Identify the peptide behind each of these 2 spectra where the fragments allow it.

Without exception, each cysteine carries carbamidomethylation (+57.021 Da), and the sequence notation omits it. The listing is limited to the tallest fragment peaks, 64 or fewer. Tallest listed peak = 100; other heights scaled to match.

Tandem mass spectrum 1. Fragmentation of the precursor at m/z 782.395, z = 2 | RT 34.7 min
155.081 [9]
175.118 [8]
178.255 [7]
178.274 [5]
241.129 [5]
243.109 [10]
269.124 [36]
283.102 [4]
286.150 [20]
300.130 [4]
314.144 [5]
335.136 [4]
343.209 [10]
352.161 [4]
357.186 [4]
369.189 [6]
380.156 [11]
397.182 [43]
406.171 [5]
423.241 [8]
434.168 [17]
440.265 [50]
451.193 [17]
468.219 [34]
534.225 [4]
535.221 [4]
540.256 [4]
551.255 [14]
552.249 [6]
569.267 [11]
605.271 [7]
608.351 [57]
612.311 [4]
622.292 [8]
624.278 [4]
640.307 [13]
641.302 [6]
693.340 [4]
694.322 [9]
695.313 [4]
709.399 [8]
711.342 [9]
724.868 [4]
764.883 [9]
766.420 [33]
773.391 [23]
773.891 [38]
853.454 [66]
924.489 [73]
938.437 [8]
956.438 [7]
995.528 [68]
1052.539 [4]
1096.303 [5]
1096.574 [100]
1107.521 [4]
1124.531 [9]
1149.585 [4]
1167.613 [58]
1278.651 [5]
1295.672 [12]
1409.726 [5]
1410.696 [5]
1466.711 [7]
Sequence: PGNQATAASGTPAPPAR, probability 0.99
Calculated monoisotopic mass: 1562.7801 Da | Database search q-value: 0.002 | Protein's organism: Mus musculus | Precursor neutral mass: 1562.775 Da
Peak labels: {"155.08": "b2", "175.12": "y1", "241.13": "a3", "243.11": "int(NQ)", "269.12": "b3", "300.13": "int(GNQ)", "314.14": "int(NQA)", "343.21": "y3", "369.19": "a4", "380.16": "b4-NH3", "397.18": "b4", "440.27": "y4", "451.19": "b5-NH3", "468.22": "b5", "551.26": "b6-H2O", "569.27": "b6", "608.35": "y6", "612.31": "a7", "622.29": "b7-H2O", "640.31": "b7", "694.32": "b8-NH3", "709.40": "y7", "711.34": "b8", "724.87": "y16-H2O^2", "766.42": "y8", "773.39": "prec-H2O^2", "773.89": "prec-NH3^2", "853.45": "y9", "924.49": "y10", "938.44": "b11-H2O", "956.44": "b11", "995.53": "y11", "1096.57": "y12", "1124.53": "b13", "1167.61": "y13", "1278.65": "y14-NH3", "1295.67": "y14", "1409.73": "y15"}

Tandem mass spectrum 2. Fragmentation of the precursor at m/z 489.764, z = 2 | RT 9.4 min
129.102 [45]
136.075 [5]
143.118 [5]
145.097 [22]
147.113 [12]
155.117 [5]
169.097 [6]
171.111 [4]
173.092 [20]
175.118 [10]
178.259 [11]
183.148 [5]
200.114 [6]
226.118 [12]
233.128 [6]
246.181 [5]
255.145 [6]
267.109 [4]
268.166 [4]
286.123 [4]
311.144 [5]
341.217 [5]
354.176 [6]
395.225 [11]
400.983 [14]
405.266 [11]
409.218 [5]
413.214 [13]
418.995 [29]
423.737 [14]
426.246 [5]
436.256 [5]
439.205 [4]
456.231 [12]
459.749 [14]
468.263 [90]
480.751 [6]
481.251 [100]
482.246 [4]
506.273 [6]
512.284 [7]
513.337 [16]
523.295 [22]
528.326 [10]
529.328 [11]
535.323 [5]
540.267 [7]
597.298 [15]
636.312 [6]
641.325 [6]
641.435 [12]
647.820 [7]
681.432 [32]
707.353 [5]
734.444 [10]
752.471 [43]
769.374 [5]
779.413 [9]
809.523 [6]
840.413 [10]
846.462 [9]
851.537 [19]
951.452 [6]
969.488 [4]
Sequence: [+43.0058]-RQQPPGPR, probability 0.80
Precursor neutral mass: 977.513 Da
Peak labels: {"175.12": "y1", "200.11": "b1", "255.15": "y2-NH3", "311.14": "b2-NH3", "354.18": "b6^2", "409.22": "y4-NH3", "426.25": "y4", "439.21": "b3-NH3", "456.23": "b3", "480.75": "prec-H2O^2", "481.25": "prec-NH3^2", "506.27": "y5-NH3", "523.30": "y5", "707.35": "b6", "779.41": "y7"}

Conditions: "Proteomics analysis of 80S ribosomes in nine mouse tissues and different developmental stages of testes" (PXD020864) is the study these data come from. This sample is of Mus musculus origin. Peptides were generated by digestion with trypsin. Acquisition details: instrument Orbitrap Fusion Lumos, fragmentation HCD.